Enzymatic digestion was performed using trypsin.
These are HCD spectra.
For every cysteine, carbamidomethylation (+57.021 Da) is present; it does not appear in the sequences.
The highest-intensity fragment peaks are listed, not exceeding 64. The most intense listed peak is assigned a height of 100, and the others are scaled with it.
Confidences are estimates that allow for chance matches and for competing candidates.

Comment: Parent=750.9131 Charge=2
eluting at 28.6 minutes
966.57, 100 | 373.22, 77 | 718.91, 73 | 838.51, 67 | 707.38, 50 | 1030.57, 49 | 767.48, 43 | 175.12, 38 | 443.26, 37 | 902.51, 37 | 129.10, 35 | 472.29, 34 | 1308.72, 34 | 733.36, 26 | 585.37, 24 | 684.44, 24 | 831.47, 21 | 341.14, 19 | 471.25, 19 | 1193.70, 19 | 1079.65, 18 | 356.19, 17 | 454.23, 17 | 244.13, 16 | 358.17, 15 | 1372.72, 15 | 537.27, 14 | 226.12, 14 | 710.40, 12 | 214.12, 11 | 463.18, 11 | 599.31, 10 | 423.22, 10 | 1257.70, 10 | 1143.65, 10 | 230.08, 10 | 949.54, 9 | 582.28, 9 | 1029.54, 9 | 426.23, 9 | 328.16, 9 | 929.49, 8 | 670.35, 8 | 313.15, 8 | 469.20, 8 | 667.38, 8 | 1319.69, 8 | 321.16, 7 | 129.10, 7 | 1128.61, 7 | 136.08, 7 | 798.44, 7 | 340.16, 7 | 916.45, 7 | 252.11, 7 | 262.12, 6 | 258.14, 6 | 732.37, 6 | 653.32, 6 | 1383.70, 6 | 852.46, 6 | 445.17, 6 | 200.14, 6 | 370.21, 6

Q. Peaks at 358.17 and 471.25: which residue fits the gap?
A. They sit 113.08 apart, and that matches leucine or isoleucine (L/I) (residue mass 113.08).

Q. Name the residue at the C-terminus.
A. Arginine, i.e. R.

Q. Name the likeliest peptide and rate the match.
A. KDNIQAM(+15.99)VIVPTR - 0.99

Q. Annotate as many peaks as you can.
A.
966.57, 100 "y(9)-CH4SO" | 373.22, 77 "y(3)" | 718.91, 73 "p-CH4SO(2+)" | 838.51, 67 "y(8)-CH4SO" | 707.38, 50 "unassigned" | 1030.57, 49 "y(9)" | 767.48, 43 "y(7)-CH4SO" | 175.12, 38 "y(1)" | 443.26, 37 "a(4)" | 902.51, 37 "y(8)" | 129.10, 35 "unassigned" | 472.29, 34 "y(4)" | 1308.72, 34 "y(12)-CH4SO" | 733.36, 26 "unassigned" | 585.37, 24 "y(5)" | 684.44, 24 "y(6)" | 831.47, 21 "y(7)" | 341.14, 19 "b(3)-NH3" | 471.25, 19 "b(4)" | 1193.70, 19 "y(11)-CH4SO" | 1079.65, 18 "y(10)-CH4SO" | 356.19, 17 "y(3)-NH3" | 454.23, 17 "b(4)-NH3" | 244.13, 16 "b(2)" | 358.17, 15 "b(3)" | 1372.72, 15 "y(12)" | 537.27, 14 "unassigned" | 226.12, 14 "b(2)-H2O" | 710.40, 12 "unassigned" | 214.12, 11 "unassigned" | 463.18, 11 "unassigned" | 599.31, 10 "b(5)" | 423.22, 10 "unassigned" | 1257.70, 10 "y(11)" | 1143.65, 10 "y(10)" | 230.08, 10 "int DN" | 949.54, 9 "unassigned" | 582.28, 9 "b(5)-NH3" | 1029.54, 9 "b(9)" | 426.23, 9 "unassigned" | 328.16, 9 "unassigned" | 929.49, 8 "unassigned" | 670.35, 8 "b(6)" | 313.15, 8 "unassigned" | 469.20, 8 "unassigned" | 667.38, 8 "unassigned" | 1319.69, 8 "unassigned" | 321.16, 7 "unassigned" | 129.10, 7 "unassigned" | 1128.61, 7 "b(10)" | 136.08, 7 "unassigned" | 798.44, 7 "unassigned" | 340.16, 7 "b(3)-H2O" | 916.45, 7 "b(8)" | 252.11, 7 "unassigned" | 262.12, 6 "unassigned" | 258.14, 6 "unassigned" | 732.37, 6 "unassigned" | 653.32, 6 "b(6)-NH3" | 1383.70, 6 "unassigned" | 852.46, 6 "b(8)-CH4SO" | 445.17, 6 "unassigned" | 200.14, 6 "unassigned" | 370.21, 6 "unassigned"

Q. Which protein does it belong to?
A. Probable ATP-dependent RNA helicase DDX6 (DDX6, P26196), residues 162 to 174.

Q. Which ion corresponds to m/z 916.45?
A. The ion b(8) gives the peak at m/z 916.45; it corresponds to the first 8 residues (KDNIQAMV), charge 1+.

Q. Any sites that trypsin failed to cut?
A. Missed sites: 1, after K1.